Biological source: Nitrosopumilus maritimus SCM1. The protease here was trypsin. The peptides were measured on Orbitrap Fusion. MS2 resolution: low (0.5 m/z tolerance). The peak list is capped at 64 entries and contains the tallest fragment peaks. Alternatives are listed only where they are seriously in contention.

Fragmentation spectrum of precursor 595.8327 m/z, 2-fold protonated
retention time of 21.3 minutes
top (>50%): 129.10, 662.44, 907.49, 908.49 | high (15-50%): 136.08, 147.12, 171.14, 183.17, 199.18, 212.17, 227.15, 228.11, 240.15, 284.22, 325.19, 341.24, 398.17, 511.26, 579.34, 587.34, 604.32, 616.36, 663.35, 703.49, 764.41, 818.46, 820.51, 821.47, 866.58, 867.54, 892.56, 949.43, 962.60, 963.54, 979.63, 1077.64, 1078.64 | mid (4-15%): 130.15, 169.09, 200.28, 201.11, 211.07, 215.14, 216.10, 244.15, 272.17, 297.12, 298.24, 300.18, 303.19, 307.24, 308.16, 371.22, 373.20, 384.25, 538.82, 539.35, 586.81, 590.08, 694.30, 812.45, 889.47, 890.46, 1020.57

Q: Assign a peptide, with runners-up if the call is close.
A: IGLSGTPIYNR, 0.99

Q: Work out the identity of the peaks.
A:
y5	662.44
y8	907.49
y8 isotope	908.49
y7	820.51
b2	171.14
y5 isotope	663.35
y10	1077.64
y10 isotope	1078.64
y7 isotope	821.47
Imm-Y	136.08
b3	284.22
b6-H2O or y9++	511.26
y2-NH3	272.17
parent-H2O++	586.81
y9	1020.57
y10++	539.35
b4	371.22
y8-H2O	889.47

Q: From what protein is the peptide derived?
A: SNF2-related protein (Nmar_0726, A9A4D3), residues 267 to 277.

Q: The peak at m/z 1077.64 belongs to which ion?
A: The identity of the m/z 1077.64 peak is y10: the last 10 residues (GLSGTPIYNR), charge 1+.